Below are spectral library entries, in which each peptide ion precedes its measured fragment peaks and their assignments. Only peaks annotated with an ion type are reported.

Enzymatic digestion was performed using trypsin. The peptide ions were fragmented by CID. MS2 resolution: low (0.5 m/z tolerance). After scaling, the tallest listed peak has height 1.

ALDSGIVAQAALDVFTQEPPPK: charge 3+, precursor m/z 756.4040
341.07/0.20 y3+
438.06/1.00 y4+
439.10/0.20 y4+ isotope
557.02/0.21 b6+
557.93/0.10 b6+ isotope
567.06/0.46 y5+
568.07/0.11 y5+ isotope
656.09/0.18 b7+
662.60/0.32 b14++
671.38/0.11 y12++
695.08/0.15 y6+
706.81/0.13 y13++
727.15/0.18 b8+
736.40/0.29 b15++
786.96/0.13 b16++
796.15/0.27 y7+
797.26/0.31 y15-H2O++
806.31/0.19 y15++
850.90/0.12 b17++
855.26/0.19 b9+
856.27/0.47 y16++
912.55/0.11 y17++
915.35/0.77 b18++
926.30/0.19 b10+
940.85/0.10 y18++
943.13/0.31 y8+
944.24/0.24 y8+ isotope
984.33/0.11 y19++
1041.99/0.24 y20++
1225.36/0.11 b13+
Estimated probability: 99%